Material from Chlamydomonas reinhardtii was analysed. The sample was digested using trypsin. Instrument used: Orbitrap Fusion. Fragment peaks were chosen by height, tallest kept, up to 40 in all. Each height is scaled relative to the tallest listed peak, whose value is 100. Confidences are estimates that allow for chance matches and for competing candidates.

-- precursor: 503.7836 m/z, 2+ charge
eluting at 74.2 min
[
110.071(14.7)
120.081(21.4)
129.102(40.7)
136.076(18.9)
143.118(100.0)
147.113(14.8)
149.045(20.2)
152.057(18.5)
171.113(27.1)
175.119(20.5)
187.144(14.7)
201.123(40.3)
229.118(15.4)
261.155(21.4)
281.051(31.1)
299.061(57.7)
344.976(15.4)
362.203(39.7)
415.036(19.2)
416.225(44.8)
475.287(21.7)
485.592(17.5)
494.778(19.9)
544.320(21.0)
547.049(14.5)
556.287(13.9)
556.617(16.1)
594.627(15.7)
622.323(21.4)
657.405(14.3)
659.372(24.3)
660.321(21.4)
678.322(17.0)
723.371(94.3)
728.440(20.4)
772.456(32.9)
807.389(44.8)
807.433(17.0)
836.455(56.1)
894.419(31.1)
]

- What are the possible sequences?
  GLLTM[Oxidation]LTNK (confidence 99%)

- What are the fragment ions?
  129.102: y1-H2O | 143.118: a2 | 147.113: y1 | 171.113: b2 | 261.155: y2 | 362.203: y3 | 475.287: y4 | 494.778: precursor-H2O++ | 622.323: y5 | 659.372: y6-CH4SO | 723.371: y6 | 772.456: y7-CH4SO | 836.455: y7

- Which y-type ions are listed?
  y1, y2, y3, y4, y5, y6 and y7.